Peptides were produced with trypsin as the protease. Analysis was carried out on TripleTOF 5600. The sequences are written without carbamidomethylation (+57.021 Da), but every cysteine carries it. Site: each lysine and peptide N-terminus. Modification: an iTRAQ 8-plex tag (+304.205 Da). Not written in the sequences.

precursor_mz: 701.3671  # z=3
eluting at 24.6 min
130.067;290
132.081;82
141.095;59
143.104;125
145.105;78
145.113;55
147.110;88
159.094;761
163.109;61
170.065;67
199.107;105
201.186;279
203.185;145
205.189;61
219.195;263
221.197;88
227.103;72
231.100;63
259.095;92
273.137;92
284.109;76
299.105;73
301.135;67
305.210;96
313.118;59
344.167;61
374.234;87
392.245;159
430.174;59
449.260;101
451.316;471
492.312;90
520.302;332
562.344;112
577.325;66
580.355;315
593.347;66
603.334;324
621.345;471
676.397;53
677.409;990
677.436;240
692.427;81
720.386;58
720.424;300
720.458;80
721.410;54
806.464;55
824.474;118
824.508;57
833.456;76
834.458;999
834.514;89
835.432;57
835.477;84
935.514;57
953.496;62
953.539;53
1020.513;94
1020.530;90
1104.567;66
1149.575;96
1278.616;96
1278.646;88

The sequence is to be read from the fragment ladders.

Precursor: m/z 701.3671; charge: 3+; neutral mass: 2101.079 Da.

y series | from C-terminus | start H2O + H+ (19.018):
y1 451.316: +432.298 = K(+304.21)
y2 580.355: +129.039 = E
y3 677.409: +97.054 = P
y4 824.474: +147.065 = F
Between the last y ion and the whole peptide (MH+): 1277.61 = a gap, left open

Here is the b series, read from the N-terminus and starting from a proton (1.007):
b1 392.245: +391.238 = S with the terminal +304.21
b2 449.260: +57.015 = G
b3 520.302: +71.042 = A
b4 621.345: +101.043 = T
b5 720.424: +99.079 = V
b6 834.458: +114.034 = N
b7 1020.530: +186.072 = W
b8 1149.575: +129.045 = E
b9 1278.616: +129.041 = E

Peptide matched to the spectrum: SGATVNWEEFPEK, computed mass 2101.094 Da.

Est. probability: 0.99
Peak assignments:
y1 451.316
y2 580.355
y3 677.409
y4 824.474
b1 392.245
b2 449.260
b3 520.302
b4 621.345
b5 720.424
b6 834.458
b7 1020.530
b8 1149.575
b9 1278.616
y2-H2O 562.344
y4-H2O 806.464
y5-H2O 935.514
b4-H2O 603.334
a3 492.312
internal-PE-CO 199.107
internal-PE 227.103
immonium W 159.094
intact tag 305.210